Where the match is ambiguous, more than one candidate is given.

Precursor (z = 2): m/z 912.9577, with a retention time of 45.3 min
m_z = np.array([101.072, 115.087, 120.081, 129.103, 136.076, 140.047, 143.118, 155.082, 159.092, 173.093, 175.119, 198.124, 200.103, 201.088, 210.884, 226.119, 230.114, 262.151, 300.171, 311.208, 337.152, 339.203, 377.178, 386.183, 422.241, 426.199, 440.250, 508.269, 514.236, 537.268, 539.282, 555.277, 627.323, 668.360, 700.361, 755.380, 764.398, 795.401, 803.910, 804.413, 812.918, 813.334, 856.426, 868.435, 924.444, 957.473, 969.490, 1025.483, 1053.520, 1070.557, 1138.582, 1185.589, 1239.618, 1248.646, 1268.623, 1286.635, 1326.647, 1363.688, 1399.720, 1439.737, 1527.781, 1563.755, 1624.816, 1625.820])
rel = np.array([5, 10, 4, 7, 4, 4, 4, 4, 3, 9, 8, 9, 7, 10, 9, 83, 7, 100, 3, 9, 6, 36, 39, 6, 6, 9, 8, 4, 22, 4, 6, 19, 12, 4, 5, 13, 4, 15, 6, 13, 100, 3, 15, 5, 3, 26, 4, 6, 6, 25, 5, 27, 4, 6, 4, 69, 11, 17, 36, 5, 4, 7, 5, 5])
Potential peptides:
- AEPQITDLTTQLHN[Deamidated]SR	confident
Chemical formula: C76H125N23O29 | Theoretical neutral mass: 1823.9014 Da | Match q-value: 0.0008 | Protein match: Major antigen-like (LOC116302485, A0A6P8ILG1) | Protein positions: 2342-2357 | Precursor neutral mass: 1823.901 Da | Stretches of unproven order: A1-E2, D7-L8
What each peak is: 101.072 -> imm Q; 173.093 -> a2; 175.119 -> y1; 198.124 -> internal-PQ-28; 201.088 -> b2; 226.119 -> internal-PQ; 230.114 -> internal-TQ; 262.151 -> y2; 339.203 -> internal-PQI; 377.178 -> y3; 426.199 -> b4; 440.250 -> internal-PQIT; 514.236 -> y4; 539.282 -> b5; 555.277 -> internal-PQITD; 627.323 -> y5; 668.360 -> internal-PQITDL; 700.361 -> y12^2+; 755.380 -> y6; 764.398 -> y13^2+; 803.910 -> y14-18^2+; 804.413 -> y14-17^2+; 812.918 -> y14^2+; 856.426 -> y7; 868.435 -> b8; 957.473 -> y8; 969.490 -> b9; 1053.520 -> b10-17; 1185.589 -> y10; 1268.623 -> y11-18; 1286.635 -> y11; 1399.720 -> y12; 1527.781 -> y13; 1563.755 -> b14; 1624.816 -> y14; 1625.820 -> y14 13C

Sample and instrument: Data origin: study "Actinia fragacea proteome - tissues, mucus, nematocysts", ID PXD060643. The specimen is from Actinia fragacea. Sample details: extract: SDT buffer protein extract, trypsin digest. Digestion of the proteins employed trypsin. Spectra were recorded on Q Exactive HF using HCD fragmentation.